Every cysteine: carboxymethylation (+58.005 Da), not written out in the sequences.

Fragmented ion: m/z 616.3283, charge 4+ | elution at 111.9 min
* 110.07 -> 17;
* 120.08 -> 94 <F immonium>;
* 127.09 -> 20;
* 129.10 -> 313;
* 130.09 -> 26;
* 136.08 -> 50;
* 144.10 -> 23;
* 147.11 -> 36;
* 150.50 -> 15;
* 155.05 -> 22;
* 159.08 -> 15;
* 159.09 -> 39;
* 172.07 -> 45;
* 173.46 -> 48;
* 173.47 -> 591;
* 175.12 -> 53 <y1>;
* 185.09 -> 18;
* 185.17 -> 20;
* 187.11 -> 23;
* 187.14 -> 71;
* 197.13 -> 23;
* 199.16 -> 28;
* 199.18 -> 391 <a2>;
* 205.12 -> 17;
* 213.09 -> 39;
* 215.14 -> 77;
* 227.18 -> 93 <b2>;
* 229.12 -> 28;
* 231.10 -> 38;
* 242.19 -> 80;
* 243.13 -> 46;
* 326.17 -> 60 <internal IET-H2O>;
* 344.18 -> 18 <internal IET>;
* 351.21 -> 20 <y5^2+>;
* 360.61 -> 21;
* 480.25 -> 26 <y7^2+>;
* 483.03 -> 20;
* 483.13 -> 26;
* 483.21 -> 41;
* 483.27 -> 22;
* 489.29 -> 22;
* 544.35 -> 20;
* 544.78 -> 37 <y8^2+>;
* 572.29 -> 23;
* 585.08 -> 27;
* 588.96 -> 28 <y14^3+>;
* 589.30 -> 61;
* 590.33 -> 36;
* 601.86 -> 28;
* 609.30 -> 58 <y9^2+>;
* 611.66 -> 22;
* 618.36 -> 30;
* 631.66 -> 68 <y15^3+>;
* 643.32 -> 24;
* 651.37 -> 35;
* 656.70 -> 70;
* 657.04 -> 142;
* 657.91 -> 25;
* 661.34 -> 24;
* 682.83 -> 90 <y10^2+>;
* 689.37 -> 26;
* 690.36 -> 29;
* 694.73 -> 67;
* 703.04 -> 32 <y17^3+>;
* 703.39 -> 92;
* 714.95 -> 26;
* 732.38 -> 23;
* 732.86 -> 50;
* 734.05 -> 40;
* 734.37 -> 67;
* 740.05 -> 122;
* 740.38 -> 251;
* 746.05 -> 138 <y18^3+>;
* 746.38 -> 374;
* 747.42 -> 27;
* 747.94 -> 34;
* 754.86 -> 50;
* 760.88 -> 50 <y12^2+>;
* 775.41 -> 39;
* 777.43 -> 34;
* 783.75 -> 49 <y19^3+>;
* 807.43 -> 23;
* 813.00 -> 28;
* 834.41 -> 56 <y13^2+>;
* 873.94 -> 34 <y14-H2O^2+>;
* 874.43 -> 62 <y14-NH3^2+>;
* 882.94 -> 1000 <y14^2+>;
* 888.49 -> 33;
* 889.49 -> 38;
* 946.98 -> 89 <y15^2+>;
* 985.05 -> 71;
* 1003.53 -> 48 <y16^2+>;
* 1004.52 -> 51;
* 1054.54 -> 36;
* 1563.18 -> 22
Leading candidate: LIETLKPFGVFEEEEELQRR
Confidence in the match: firm, 99%
Modified residues: none
Elemental formula: C111H176N28O35
Theoretical neutral mass: 2461.2853 Da
Error: -0.5 ppm
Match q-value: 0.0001
Source protein: Poly(A) polymerase alpha (PAPOLA, P51003)
Position in protein: 42-61
Organism: Homo sapiens
Neutral mass: 2461.284 Da
Order taken from the database: G9-V10, E16-R19

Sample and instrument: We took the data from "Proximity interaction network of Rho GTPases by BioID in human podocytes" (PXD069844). The material is from Homo sapiens. Experimental condition: material: immortalized podocytes, streptavidin pulldown; treatment: BioID bait Cdc42; genotype: wild type. The protein sample was treated with trypsin for digestion. The instrument was Orbitrap Fusion.